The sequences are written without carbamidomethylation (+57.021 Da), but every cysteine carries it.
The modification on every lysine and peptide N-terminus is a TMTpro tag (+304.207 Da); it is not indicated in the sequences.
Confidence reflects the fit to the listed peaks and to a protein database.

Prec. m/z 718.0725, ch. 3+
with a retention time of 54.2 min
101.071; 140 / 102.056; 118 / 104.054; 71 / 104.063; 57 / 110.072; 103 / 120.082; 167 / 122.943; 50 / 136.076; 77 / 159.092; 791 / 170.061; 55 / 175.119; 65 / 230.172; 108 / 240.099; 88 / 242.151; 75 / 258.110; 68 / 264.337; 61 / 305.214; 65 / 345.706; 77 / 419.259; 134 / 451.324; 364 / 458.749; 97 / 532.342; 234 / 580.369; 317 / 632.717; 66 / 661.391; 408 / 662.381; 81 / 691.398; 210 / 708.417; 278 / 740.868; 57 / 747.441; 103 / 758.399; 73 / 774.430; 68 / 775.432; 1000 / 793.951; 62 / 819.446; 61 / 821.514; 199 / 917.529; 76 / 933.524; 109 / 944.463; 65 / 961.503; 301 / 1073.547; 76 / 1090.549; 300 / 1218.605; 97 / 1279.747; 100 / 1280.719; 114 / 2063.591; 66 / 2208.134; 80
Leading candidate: NLENWEQILQEK (99%)
PTMs: only the fixed ones | Elemental formula: C84[13C]14H156N20[15N]4O29 | Calculated monoisotopic mass: 2151.1821 Da | Mass error: +6.3 ppm | Intensity explained: 73% | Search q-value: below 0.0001 | Protein's organism: Mus musculus | Neutral mass: 2151.196 Da
Peak annotations: y1 at 451.324; y2 at 580.369; y3 at 708.417; y4 at 821.514; b1 at 419.259; b2 at 532.342; b3 at 661.391; b4 at 775.432; b5 at 961.503; b6 at 1090.549; b7 at 1218.605; y3-NH3 at 691.398; y3-H2O(2+) at 345.706; b4-NH3 at 758.399; b5-NH3 at 944.463; internal-EQ-H2O at 240.099; internal-QI at 242.151; internal-EQ at 258.110; immonium Q at 101.071; immonium E at 102.056; immonium W at 159.092; intact tag at 305.214

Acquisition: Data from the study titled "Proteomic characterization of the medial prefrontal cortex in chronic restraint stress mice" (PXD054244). organism=Mus musculus. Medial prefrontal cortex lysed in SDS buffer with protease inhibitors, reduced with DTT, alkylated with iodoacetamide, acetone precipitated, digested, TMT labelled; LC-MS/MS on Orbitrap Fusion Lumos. Experimental condition: material: medial prefrontal cortex. Protease used: trypsin. The instrument was Orbitrap Fusion Lumos.